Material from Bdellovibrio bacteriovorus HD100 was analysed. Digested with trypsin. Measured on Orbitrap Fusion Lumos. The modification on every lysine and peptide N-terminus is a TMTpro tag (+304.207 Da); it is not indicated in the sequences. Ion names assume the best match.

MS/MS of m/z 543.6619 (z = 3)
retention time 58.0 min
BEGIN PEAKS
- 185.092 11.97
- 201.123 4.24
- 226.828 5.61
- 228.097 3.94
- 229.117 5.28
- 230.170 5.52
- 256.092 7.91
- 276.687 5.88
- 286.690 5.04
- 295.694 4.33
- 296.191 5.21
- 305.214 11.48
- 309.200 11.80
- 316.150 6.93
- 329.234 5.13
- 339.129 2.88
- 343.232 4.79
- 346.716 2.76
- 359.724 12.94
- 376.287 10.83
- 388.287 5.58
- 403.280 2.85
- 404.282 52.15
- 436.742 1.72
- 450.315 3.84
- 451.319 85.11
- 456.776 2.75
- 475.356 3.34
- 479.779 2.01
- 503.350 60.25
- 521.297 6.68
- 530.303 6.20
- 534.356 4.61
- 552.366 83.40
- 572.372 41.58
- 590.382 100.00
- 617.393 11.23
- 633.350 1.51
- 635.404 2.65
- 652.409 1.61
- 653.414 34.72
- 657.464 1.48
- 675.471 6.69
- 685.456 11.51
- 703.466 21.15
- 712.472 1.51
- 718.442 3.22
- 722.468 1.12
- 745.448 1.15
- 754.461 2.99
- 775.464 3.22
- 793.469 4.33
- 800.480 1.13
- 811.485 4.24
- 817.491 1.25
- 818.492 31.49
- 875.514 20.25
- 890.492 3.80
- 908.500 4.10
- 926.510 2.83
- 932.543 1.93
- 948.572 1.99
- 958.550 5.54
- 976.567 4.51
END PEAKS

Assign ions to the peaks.
y1+ 451.319
y2+ 552.366
y2++ 276.687
y3+ 653.414
y4+ 754.461
y5+ 811.485
y6+ 926.510
b1+ 404.282
b2+ 503.350
b3+ 590.382
b4+ 703.466
b5+ 818.492
b6+ 875.514
b7+ 976.567
y2-H2O+ 534.356
y3-H2O+ 635.404
y5-H2O+ 793.469
y6-H2O+ 908.500
b3-H2O+ 572.372
b4-H2O+ 685.456
b5-H2O+ 800.480
b7-H2O+ 958.550
a1+ 376.287
a2+ 475.356
a4+ 675.471
a7+ 948.572
SI internal 201.123
ID internal 229.117
SID internal 316.150
intact tag 305.214

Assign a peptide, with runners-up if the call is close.
VVSIDGTTTK
Posterior probability: 99%

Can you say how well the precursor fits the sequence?
The calculated m/z is 543.6620, so the error is -0.2 ppm.

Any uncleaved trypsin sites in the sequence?
Zero.

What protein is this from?
Carboxyl-terminal protease (ctpA, Q6MRC0), residues 136 to 145.